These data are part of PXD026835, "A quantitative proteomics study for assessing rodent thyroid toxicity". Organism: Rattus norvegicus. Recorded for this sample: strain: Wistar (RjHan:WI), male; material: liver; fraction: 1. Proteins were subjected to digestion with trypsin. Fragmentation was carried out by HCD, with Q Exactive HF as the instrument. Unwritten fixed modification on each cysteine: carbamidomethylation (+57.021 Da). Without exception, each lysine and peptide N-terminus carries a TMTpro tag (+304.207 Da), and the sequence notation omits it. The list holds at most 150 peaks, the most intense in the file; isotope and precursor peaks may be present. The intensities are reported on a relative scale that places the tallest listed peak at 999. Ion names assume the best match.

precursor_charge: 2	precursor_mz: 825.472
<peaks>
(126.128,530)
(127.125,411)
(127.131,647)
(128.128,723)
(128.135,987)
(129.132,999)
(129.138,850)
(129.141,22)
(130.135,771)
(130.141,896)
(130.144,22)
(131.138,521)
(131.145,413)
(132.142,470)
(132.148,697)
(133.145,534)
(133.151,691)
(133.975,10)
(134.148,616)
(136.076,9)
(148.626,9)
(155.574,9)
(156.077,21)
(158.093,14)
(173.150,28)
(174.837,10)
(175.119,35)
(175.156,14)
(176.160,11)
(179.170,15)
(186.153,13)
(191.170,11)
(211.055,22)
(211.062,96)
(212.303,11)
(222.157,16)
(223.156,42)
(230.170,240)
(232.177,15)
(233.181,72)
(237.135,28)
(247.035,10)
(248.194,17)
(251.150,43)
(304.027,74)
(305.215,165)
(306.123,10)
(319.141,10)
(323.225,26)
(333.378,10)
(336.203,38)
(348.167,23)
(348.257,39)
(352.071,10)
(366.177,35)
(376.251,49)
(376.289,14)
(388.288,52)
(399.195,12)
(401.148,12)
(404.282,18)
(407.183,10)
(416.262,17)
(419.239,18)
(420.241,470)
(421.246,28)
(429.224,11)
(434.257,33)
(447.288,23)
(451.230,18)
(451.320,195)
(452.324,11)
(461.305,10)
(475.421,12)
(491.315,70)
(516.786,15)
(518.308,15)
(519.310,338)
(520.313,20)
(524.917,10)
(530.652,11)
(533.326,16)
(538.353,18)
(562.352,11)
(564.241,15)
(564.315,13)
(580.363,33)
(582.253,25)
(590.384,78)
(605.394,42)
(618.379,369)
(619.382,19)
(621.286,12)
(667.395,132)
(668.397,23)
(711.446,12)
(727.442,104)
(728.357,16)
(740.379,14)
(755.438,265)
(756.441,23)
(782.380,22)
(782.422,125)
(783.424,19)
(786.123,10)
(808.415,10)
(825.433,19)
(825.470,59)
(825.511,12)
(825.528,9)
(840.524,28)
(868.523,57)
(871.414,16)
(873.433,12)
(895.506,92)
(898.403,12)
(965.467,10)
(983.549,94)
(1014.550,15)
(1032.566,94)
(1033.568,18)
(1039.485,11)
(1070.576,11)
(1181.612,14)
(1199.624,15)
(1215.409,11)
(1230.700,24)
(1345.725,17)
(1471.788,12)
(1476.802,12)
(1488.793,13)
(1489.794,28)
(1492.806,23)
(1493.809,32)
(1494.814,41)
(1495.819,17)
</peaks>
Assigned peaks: 451.320 = y1; 580.363 = y2; 667.395 = y3; 782.422 = y4; 895.506 = y5; 1032.566 = y6; 516.786 = y6^2; 1230.700 = y8; 420.241 = b1; 519.310 = b2; 618.379 = b3; 755.438 = b4; 868.523 = b5; 983.549 = b6; 1070.576 = b7; 1199.624 = b8; 562.352 = y2-H2O; 1014.550 = y6-H2O; 1181.612 = b8-H2O; 491.315 = a2; 590.384 = a3; 727.442 = a4; 840.524 = a5; 825.470 = parent^2; 223.156 = int. HI-CO; 237.135 = int. VH; 251.150 = int. HI; 336.203 = int. VVH; 366.177 = int. HID; 305.215 = cleaved tag; 126.128 = tag reporter; 127.125 = tag reporter; 127.131 = tag reporter; 128.128 = tag reporter; 128.135 = tag reporter; 129.132 = tag reporter; 129.138 = tag reporter; 129.141 = tag reporter; 130.135 = tag reporter; 130.141 = tag reporter; 130.144 = tag reporter; 131.138 = tag reporter; 131.145 = tag reporter; 132.142 = tag reporter; 132.148 = tag reporter; 133.145 = tag reporter; 133.151 = tag reporter; 134.148 = tag reporter; 421.246 = b1 M+1; 452.324 = y1 M+1; 520.313 = b2 M+1; 619.382 = b3 M+1; 668.397 = y3 M+1; 756.441 = b4 M+1; 783.424 = y4 M+1; 1033.568 = y6 M+1
Interpretation: DVVHIDSEK (0.99)
Mods: only the fixed ones
Intensity explained: 89%
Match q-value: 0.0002
Protein: Protein disulfide-isomerase A5 (Pdia5, Q5I0H9)